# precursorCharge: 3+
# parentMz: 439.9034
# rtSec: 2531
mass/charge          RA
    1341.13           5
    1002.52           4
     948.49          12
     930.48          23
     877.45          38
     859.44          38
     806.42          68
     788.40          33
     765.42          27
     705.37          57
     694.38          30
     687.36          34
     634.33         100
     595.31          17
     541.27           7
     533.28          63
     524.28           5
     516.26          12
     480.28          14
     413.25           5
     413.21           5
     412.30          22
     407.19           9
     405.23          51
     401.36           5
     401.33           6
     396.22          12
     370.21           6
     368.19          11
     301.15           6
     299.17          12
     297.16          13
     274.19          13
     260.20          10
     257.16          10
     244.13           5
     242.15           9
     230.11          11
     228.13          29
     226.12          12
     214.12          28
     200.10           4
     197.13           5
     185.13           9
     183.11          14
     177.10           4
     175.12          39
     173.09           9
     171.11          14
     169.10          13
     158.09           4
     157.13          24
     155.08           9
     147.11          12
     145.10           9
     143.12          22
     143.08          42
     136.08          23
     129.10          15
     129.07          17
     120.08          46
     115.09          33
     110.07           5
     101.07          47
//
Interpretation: GAVAAAATATQMVR - high
Formula: C54H96N18O18S | Calculated mass: 1316.6871 Da | Precursor error: +1.0 ppm | Intensity explained: 71% | Bonds covered: 12 of 13
Fragment matches:
  175.12 y1
  274.19 y2
  405.23 y3
  533.28 y4
  634.33 y5
  705.37 y6
  806.42 y7
  877.45 y8
  948.49 y9
  129.07 b2
  228.13 b3
  299.17 b4
  370.21 b5
  158.09 y1-NH3
  257.16 y2-NH3
  516.26 y4-NH3
  687.36 y6-H2O
  788.40 y7-H2O
  859.44 y8-H2O
  930.48 y9-H2O
  101.07 a2
  115.09 int AA-CO
  143.08 int AA
  143.12 int AV-CO
  145.10 int AT-CO
  155.08 int AT-H2O
  171.11 int AV
  173.09 int AT
  214.12 int AAA
  226.12 int AAT-H2O
  230.11 int TQ
  242.15 int AVA
  244.13 int AAT
  301.15 int ATQ

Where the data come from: Sample organism: Schistosoma mansoni. Reanalysis of shotgun proteomics data from dissected esophageal fragments of adult Schistosoma mansoni worms, aimed at characterising esophageal gland proteins (such as MEG proteins) as potential vaccine antigens. The original design compared esophageal fragments with the posterior male body as a reference proteome. The sample: material: esophageal fragment of adult worm; time: adult, 45 days after mouse infection. Proteolysis was carried out with trypsin. For these measurements the instrument was Q Exactive HF.